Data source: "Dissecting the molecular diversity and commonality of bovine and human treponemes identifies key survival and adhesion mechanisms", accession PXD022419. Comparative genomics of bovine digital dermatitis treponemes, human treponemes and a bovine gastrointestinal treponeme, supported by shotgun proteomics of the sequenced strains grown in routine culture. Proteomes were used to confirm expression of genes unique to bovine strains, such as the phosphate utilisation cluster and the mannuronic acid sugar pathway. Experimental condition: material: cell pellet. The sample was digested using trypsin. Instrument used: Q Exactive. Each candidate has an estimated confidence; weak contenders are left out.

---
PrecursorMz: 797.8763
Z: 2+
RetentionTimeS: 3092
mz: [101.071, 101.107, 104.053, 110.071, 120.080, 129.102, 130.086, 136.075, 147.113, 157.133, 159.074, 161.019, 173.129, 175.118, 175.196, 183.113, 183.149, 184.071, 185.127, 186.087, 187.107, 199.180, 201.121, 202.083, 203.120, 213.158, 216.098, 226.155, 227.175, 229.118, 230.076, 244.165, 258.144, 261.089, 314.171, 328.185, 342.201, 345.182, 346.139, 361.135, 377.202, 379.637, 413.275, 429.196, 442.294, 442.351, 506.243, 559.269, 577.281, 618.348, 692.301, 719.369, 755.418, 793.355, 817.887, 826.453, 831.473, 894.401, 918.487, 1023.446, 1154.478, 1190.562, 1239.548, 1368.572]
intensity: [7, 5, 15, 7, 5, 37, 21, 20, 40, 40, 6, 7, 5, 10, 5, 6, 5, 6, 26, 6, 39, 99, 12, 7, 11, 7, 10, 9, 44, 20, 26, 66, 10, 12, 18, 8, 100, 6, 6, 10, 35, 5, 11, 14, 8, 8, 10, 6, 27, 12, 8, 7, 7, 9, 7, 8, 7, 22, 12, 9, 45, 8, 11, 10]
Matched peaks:
ion	m/z
y1 +K	147.11
y3 +TE	377.20
y4 +E	506.24
y5 +A	577.28
y6 +D	692.30
y7 +T	793.36
y8 +T	894.40
y9 +E	1023.45
y10 +M	1154.48
y12 +DV	1368.57
b2 +LL	227.18
b3 +D	342.20
y1-H2O	129.10
y1-NH3	130.09
y2-H2O	258.14
y5-H2O	559.27
a2	199.18
int. LD-CO	201.12
int. LD	229.12
int. ME	261.09
int. LDV	328.19
imm K	101.11
imm M	104.05
Peptide candidates:
- LLDVMETTDAETEK (confidence 99%)
Mods: none; Formula: C66H111N15O28S; Calculated monoisotopic mass: 1593.7444 Da; Explained intensity: 55%; Bond coverage: 11 of 13; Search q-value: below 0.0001; Protein match: DDH domain-containing protein (HMPREF9195_01383, A0AA87NQH9); Location: 255-268; Precursor neutral mass: 1593.738 Da